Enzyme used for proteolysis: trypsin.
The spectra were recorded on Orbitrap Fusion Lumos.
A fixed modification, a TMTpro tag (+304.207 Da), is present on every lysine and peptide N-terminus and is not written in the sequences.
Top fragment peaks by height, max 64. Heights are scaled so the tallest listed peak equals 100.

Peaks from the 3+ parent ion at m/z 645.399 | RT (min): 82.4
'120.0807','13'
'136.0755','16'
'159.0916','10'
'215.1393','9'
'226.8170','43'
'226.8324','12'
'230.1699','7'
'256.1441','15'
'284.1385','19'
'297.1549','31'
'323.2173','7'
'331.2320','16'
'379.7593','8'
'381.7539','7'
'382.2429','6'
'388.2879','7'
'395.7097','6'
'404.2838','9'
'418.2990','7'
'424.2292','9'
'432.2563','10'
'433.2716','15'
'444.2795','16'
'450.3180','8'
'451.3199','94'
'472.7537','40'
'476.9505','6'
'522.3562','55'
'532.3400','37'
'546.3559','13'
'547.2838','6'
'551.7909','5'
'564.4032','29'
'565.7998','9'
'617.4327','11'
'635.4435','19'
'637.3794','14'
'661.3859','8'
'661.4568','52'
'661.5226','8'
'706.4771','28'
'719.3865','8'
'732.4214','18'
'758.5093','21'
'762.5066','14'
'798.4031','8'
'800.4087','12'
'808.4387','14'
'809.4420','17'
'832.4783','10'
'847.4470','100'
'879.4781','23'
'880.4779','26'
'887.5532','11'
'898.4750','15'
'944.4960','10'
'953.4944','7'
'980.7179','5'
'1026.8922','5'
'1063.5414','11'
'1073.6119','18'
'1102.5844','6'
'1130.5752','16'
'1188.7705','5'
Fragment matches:
y1 451.32
y2 564.40
y3 661.46
y3++ 331.23
y4 762.51
y4++ 381.75
b1 404.28
b2 532.34
b4 758.51
b5 887.55
b7 1073.61
a3 617.43
Proposed peptide: VQLLEGEVTPLK
Confidence: 0.99
PTMs: only the fixed ones; Molecular formula: C76[13C]14H154N16[15N]4O25; Residues whose order the peaks leave open: G6-E7
Looks chimeric with: QLGEDPWVAIAK (3+), giving y2 522.36, b2 546.36, y3 635.44, y4 706.48, b4 732.42, b5 847.45, b6 944.50, b7 1130.58